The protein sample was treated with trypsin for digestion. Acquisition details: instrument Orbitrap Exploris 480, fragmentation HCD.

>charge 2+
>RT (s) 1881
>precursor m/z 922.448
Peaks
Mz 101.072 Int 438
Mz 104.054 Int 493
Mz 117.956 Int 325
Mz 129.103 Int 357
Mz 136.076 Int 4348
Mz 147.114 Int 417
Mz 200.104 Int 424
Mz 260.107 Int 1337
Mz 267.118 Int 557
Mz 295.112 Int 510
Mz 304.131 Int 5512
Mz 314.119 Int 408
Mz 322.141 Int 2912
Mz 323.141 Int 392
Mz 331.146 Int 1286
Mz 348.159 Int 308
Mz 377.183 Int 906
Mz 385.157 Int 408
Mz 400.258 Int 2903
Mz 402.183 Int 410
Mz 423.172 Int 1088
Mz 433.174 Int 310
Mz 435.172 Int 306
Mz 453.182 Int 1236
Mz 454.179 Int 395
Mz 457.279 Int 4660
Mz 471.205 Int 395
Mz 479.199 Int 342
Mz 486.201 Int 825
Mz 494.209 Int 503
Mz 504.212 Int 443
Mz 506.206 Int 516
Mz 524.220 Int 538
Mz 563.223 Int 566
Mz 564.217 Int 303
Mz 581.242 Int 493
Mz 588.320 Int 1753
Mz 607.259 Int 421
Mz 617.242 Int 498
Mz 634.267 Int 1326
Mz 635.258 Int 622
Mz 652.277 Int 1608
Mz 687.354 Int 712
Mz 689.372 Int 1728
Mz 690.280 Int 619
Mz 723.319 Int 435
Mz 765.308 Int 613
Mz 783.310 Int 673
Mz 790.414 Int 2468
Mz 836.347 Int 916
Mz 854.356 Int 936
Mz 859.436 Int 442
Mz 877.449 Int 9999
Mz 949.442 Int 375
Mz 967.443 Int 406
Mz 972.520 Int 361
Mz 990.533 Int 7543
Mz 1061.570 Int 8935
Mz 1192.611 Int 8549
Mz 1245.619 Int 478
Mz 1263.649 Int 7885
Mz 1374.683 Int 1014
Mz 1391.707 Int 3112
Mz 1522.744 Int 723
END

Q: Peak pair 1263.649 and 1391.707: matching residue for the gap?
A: The match is glutamine (Q): gap 128.058, residue mass 128.059.

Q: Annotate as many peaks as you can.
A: 101.07 (Imm-Q), 104.05 (Imm-M), 129.10 (y1-H2O), 136.08 (Imm-Y), 147.11 (y1), 200.10 (int QA), 260.11 (int MQ), 267.12 (int YM-CO), 295.11 (int YM), 304.13 (b3-H2O), 322.14 (b3), 331.15 (int MQA), 400.26 (y4), 402.18 (int QAMA), 423.17 (int YMQ), 435.17 (b4-H2O), 453.18 (b4), 457.28 (y5), 494.21 (int YMQA), 524.22 (int TYMQ), 564.22 (b5-NH3), 581.24 (b5), 588.32 (y6), 634.27 (b6-H2O), 635.26 (b6-NH3), 652.28 (b6), 687.35 (y14-H2O^2), 689.37 (y7), 765.31 (b7-H2O), 790.41 (y8), 836.35 (b8-H2O), 854.36 (b8), 859.44 (y9-H2O), 877.45 (y9), 967.44 (b9), 972.52 (y10-H2O), 990.53 (y10), 1061.57 (y11), 1192.61 (y12), 1263.65 (y13), 1374.68 (y14-NH3), 1391.71 (y14), 1522.74 (y15)

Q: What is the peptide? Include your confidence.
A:
* GTYMQAMAISTTMGPGVK, probability 99%

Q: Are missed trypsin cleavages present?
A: No missed sites.

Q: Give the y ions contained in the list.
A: y1, y4, y5, y6, y7, y8, y9, y10, y11, y12, y13, y14 and y15.

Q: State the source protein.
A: Large ribosomal subunit protein uL1 (rplA, Q727D0, Nitratidesulfovibrio vulgaris), residues 206 to 223.